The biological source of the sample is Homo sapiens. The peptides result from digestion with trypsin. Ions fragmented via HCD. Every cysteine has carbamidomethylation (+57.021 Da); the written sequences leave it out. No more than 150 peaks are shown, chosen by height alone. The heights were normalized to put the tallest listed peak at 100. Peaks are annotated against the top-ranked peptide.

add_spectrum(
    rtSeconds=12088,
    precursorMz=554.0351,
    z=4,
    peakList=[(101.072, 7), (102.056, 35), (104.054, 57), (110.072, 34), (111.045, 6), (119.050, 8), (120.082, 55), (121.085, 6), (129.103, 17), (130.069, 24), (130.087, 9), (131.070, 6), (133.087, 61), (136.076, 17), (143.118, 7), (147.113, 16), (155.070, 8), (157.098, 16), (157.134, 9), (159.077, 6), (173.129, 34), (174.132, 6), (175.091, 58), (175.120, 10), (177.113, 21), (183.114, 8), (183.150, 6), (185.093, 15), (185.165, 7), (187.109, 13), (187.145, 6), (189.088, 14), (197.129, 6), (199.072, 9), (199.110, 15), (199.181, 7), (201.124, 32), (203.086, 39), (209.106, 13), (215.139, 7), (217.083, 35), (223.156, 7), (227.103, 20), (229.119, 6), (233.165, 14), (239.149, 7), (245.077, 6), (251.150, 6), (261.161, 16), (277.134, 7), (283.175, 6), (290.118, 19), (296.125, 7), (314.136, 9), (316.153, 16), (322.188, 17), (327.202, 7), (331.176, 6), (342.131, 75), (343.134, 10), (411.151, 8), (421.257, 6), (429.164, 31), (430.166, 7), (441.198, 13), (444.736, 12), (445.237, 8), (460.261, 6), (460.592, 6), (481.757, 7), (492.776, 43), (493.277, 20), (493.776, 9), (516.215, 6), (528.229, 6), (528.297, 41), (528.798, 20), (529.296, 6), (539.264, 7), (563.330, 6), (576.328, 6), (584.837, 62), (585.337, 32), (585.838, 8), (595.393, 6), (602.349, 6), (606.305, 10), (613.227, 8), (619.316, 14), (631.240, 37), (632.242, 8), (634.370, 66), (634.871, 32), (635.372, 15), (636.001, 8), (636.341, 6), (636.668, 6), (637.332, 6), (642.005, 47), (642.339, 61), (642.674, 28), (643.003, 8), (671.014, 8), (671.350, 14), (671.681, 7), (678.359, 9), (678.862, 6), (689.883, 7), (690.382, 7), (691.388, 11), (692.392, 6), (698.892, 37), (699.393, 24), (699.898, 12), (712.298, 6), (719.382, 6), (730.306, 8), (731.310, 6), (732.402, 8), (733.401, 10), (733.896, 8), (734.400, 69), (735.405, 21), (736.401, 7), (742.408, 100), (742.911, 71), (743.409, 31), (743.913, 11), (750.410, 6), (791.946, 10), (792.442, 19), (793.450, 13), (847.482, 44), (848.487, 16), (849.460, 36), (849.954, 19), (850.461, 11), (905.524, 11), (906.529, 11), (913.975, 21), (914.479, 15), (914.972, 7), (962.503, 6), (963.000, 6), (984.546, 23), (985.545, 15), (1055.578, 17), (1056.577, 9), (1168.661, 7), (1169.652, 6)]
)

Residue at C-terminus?
K, that is, lysine.

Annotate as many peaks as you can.
742.408 (y13²⁺), 342.131 (internal PED), 742.911 (y13²⁺ 13C), 734.400 (y6), 634.370 (y11²⁺), 584.837 (y10²⁺), 642.339 (y17³⁺ 13C), 175.091 (a2), 104.054 (imm. M), 642.005 (y17³⁺), 847.482 (y7), 492.776 (y8²⁺), 528.297 (y9²⁺), 203.086 (b2), 631.240 (b6), 698.892 (y12²⁺), 849.460 (y15²⁺), 102.056 (imm. E), 217.083 (internal SE), 110.072 (imm. H), 634.871 (y11²⁺ 13C), 201.124 (internal EV-CO), 585.337 (y10²⁺ 13C), 429.164 (internal SPED), 743.409 (y13²⁺ 13C2), 642.674 (y17³⁺ 13C2), 699.393 (y12²⁺ 13C), 984.546 (y8), 735.405 (y6 13C), 913.975 (y16²⁺), 227.103 (internal PE), 493.277 (y8²⁺ 13C), 528.798 (y9²⁺ 13C), 290.118 (b3), 849.954 (y15²⁺ 13C), 322.188 (internal LAH), 129.103 (y1-H2O), 1055.578 (y9), 316.153 (internal VSE), 147.113 (y1), 157.098 (internal SP-CO), 848.487 (y7 13C), 185.093 (internal SP), 914.479 (y16²⁺ 13C), 635.372 (y11²⁺ 13C2), 199.110 (internal PE-CO), 985.545 (y8 13C), 671.350 (y18³⁺ 13C), 189.088 (internal SE-CO), 441.198 (internal PEDV), 187.109 (internal VS), 209.106 (internal AH), 699.898 (y12²⁺ 13C2), 850.461 (y15²⁺ 13C2), 743.913 (y13²⁺ 13C3), 733.401 (y13-H2O²⁺), 343.134 (internal PED 13C), 791.946 (y14²⁺), 199.072 (internal SE-H2O), 314.136 (internal SPE), 130.087 (y1-NH3), 493.776 (y8²⁺ 13C2), 1056.577 (y9 13C), 585.838 (y10²⁺ 13C2), 643.003 (y17³⁺ 13C3), 733.896 (y13-H2O²⁺ 13C), 730.306 (b7), 613.227 (b6-H2O), 671.014 (y18³⁺), 632.242 (b6 13C), 689.883 (y12-H2O²⁺), 914.972 (y16²⁺ 13C2), 690.382 (y12-H2O²⁺ 13C), 1168.661 (y10), 223.156 (internal HI-CO), 481.757 (y17⁴⁺), 296.125 (internal SPE-H2O), 430.166 (internal SPED 13C), 671.681 (y18³⁺ 13C2), 421.257 (internal VLAH), 516.215 (b5), 251.150 (internal HI), 159.077 (internal AS), 712.298 (b7-H2O), 731.310 (b7 13C), 963.000 (y17²⁺ 13C), 962.503 (y17²⁺), 576.328 (y4), 245.077 (internal ED), 528.229 (internal PEDVS), 229.119 (internal EV), 529.296 (y9²⁺ 13C2)

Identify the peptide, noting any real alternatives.
MASPEDVSEVLAHIGTCLRK, very high